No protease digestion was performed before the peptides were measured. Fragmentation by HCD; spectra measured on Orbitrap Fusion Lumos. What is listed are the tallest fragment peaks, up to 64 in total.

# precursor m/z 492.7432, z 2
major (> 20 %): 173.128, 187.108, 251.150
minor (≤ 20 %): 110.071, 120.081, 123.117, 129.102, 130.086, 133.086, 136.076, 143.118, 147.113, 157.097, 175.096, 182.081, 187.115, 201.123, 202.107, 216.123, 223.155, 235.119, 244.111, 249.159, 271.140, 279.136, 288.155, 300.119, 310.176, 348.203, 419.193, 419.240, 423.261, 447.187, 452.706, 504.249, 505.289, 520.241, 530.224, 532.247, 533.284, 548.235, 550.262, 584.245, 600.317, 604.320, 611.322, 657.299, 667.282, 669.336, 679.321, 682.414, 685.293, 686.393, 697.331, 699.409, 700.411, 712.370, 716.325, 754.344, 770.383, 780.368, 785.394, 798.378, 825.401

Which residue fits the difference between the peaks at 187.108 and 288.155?
The difference is 101.047, which corresponds to threonine (T), residue mass 101.048.

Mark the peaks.
187.11: y2, 251.15: b2, 223.16: a2, 798.38: b7, 780.37: b7-18, 697.33: b6, 550.26: b5, 300.12: PSD internal, 770.38: a7, 120.08: Imm-F, 548.24: PSDFT internal, 447.19: PSDF internal, 110.07: Imm-H, 669.34: a6, 348.20: b3, 716.33: y7-18, 288.16: y3, 532.25: b5-18, 679.32: b6-18

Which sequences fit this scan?
HLPSDFTPA (99%)

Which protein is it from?
Hemoglobin subunit alpha (HBA, P01966, Bos taurus), residues 113 to 121.

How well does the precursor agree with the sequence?
Theoretical m/z = 492.7429, thus error = +0.6 ppm.